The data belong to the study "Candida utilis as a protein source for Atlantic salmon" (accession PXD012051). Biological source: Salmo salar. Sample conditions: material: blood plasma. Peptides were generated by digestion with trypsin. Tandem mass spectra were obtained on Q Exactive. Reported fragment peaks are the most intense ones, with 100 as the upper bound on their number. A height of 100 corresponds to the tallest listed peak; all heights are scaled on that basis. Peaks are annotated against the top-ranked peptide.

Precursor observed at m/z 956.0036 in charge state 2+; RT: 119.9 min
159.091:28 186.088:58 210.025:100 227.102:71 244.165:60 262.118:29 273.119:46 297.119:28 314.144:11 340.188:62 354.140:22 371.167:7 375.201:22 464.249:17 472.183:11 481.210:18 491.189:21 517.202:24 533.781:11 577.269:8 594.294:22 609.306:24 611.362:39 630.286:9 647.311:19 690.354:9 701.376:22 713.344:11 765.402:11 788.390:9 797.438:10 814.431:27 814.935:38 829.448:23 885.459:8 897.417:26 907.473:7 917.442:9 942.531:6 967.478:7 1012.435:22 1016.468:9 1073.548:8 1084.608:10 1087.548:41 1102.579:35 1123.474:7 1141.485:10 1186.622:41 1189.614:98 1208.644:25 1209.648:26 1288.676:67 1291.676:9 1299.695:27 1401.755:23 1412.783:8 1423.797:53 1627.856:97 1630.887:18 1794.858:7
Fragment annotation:
mz,ion
186.088,b3
244.165,y2
297.119,b4-NH3
314.144,b4
354.140,b5-NH3
371.167,b5
375.201,y3
481.210,b6-H2O
594.294,b7-H2O
609.306,y5
885.459,y7
1087.548,y9
1186.622,y10
1299.695,y11
1412.783,y12
Putative peptide: GAGQGQLLVTTLYYAMPK 99%
Mods: none; Molecular formula: C87H139N21O25S; Monoisotopic mass: 1909.9972 Da; Precursor error: -2.4 ppm; Share of listed intensity explained: 24%; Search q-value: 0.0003; Source protein: LOW QUALITY PROTEIN: complement C3 (LOC106586139, A0A1S3PMF1); Species: Salmo salar; Precursor neutral mass: 1909.993 Da; Order taken from the database: G1-G3, L12-Y13, Y14-A15, P17-K18